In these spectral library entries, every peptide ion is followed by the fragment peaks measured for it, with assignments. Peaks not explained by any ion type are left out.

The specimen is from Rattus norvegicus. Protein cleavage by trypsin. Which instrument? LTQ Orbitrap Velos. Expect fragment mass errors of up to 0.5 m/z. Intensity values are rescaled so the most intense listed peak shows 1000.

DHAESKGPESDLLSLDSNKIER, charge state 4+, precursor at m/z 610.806
BEGIN PEAKS
253.02;95 <b2>,
374.04;178 <y6++>,
417.28;106 <y3>,
519.42;110 <b10++>,
591.67;171 <y16+++>,
706.61;193 <y19+++>,
724.98;159 <b7 or b14-H2O++>,
730.25;1000 <y20+++>,
745.35;35 <y13++>,
839.00;168 <b16-H2O++>,
994.53;36 <y18++>
END PEAKS
Certainty: near certain

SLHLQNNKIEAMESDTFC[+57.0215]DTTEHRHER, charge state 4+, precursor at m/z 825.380
BEGIN PEAKS
589.49;392 <b10++>,
717.37;458 <y5-NH3>,
755.26;731 <b13++>,
807.49;283 <b7>,
896.07;890 <y14++>,
960.64;1000 <y15++>,
988.10;737 <y24+++>,
1061.76;675 <y17++>,
1126.08;974 <y18++>,
1182.78;233 <y19++>
END PEAKS
Certainty: near certain